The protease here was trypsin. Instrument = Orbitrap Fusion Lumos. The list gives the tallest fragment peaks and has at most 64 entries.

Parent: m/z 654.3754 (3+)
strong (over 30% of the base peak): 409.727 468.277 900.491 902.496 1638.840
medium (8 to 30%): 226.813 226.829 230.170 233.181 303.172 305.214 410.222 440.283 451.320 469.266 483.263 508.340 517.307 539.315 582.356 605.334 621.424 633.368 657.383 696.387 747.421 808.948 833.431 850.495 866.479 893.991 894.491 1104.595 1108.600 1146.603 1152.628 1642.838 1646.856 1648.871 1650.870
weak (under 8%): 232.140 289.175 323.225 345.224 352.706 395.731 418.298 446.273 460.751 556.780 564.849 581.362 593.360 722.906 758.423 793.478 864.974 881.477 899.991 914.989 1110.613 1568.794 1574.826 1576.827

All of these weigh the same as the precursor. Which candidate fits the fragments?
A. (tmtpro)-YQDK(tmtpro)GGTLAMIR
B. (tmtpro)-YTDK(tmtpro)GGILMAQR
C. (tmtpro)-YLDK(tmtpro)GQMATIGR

(C)

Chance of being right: 99%
Fragment ions:
ion	m/z
y2	232.14
y3	345.22
y4	446.27
y5	517.31
y8	833.43
y9++	633.37
y11++	747.42
b1	468.28
b2	581.36
b3	696.39
b4++	564.85
b5++	593.36
b6++	657.38
b7++	722.91
b8++	758.42
b9++	808.95
b11++	893.99
a1	440.28
cleaved tag	305.21
b11++ 13C	894.49